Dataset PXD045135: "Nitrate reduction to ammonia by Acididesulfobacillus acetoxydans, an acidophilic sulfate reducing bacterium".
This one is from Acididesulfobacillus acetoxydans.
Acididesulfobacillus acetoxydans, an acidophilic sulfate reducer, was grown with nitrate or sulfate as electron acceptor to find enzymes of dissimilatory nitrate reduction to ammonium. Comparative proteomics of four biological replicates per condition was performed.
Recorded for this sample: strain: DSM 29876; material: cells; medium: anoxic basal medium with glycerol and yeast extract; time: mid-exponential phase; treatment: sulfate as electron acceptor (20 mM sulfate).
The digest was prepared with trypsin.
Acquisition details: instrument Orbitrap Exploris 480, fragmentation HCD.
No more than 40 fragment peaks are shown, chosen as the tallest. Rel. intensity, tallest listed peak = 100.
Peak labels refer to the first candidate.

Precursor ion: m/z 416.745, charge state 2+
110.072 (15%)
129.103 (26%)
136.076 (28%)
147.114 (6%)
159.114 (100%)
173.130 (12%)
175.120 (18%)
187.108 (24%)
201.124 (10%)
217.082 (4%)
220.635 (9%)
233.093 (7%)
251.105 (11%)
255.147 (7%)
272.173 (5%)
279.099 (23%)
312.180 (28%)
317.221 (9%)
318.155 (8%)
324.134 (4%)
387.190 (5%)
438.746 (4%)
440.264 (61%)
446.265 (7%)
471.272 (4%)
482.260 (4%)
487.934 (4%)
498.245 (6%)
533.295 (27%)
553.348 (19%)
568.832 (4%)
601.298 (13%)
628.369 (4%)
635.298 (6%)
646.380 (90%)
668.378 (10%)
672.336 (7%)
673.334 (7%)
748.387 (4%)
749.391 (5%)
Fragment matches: 147.114: y1 +K, 317.221: y3 +GL, 446.265: y4 +E, 533.295: y5 +S, 646.380: y6 +L, 187.108: b2 +SV, 129.103: y1-H2O, 628.369: y6-H2O, 159.114: a2, 217.082: internal SE, 387.190: internal LSEG
Potential peptides: {"SVLSEGLK": "secure, 99%"}
Mods: none
Elemental formula: C36H65N9O13
Calculated mass: 831.4702 Da
Protein: Tetratricopeptide repeat (DEACI_0240, A0A8S0WKU4)
Protein positions: 171-178
Precursor neutral mass: 831.475 Da
Order not fixed by the main ion series: S1-V2, G6-L7
Likely co-fragmented peptide: SLREDALKLHADHR, charge 4, m/z 415.98; its peaks: 175.120: y1, 201.124: b2, 312.180: y2, 498.245: y4, 601.298: b5, 672.336: b6, 748.387: y6